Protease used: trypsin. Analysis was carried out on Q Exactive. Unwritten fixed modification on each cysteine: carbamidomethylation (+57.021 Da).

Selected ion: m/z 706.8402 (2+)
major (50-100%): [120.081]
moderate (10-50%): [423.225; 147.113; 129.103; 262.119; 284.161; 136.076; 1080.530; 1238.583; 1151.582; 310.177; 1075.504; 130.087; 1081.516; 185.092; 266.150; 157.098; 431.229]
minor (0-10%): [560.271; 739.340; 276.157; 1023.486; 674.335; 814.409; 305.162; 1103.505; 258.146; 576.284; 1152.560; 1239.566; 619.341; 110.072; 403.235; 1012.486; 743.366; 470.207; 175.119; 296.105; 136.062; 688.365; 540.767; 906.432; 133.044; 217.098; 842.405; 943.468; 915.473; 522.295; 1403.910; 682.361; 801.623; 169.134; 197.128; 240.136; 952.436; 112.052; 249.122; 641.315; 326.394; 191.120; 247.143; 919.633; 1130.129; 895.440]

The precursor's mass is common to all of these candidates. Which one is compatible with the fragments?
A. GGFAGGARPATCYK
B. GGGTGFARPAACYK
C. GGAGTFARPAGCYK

The answer is A. Matching b and y ions: 14 for A, 5 for B and 5 for C.

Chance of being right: 0.99
Assigned peaks: 120.081 (immonium F), 129.103 (y1-H2O), 130.087 (y1-NH3), 133.044 (immonium C(cam)), 136.076 (immonium Y), 147.113 (y1), 262.119 (b3), 310.177 (y2), 470.207 (y3), 540.767 (y10^2), 576.284 (y11^2), 641.315 (y12-NH3^2), 674.335 (b8), 739.340 (y6), 895.440 (y7), 943.468 (b11), 1023.486 (y9), 1075.504 (a12), 1080.530 (y10), 1103.505 (b12), 1151.582 (y11)